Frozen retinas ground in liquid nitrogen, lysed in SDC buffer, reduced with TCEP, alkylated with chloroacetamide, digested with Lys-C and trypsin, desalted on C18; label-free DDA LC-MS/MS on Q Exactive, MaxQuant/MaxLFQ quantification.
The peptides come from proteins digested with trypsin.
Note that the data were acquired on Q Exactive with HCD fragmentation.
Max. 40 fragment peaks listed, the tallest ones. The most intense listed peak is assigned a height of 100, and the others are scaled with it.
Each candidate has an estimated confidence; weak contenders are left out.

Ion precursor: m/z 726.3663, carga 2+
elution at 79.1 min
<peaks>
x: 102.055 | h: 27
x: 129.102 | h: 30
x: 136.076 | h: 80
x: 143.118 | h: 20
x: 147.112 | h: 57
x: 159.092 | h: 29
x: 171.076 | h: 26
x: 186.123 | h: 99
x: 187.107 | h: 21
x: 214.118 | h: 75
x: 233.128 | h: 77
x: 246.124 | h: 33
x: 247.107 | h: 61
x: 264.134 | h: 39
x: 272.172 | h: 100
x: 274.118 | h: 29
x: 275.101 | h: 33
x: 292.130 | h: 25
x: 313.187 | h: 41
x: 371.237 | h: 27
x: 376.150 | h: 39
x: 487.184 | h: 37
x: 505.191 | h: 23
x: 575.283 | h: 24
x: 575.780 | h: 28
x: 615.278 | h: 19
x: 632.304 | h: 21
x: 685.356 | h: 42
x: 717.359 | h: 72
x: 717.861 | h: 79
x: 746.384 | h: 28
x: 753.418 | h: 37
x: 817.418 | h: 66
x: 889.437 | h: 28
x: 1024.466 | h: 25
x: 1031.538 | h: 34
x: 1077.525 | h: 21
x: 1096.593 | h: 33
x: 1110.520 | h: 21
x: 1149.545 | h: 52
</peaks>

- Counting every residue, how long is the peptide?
  Its length is 12 residues.

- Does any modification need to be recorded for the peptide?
  Yes, it carries oxidation on M8.

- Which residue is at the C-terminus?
  It is arginine (R).

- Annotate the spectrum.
  y2	272.17
y3	371.24
y6	746.38
y7	817.42
y9	1031.54
b2	292.13
y7-CH4SO	753.42
y10-CH4SO	1096.59
b2-H2O	274.12
b2-NH3	275.10
b4-NH3	505.19
a2	264.13
p-H2O++	717.36
p-NH3++	717.86
EM(ox)V internal	376.15
imm E	102.06
imm Y	136.08

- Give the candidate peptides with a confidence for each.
  QYETLAEM(ox)VVPR 0.99

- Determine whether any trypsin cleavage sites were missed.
  No missed sites.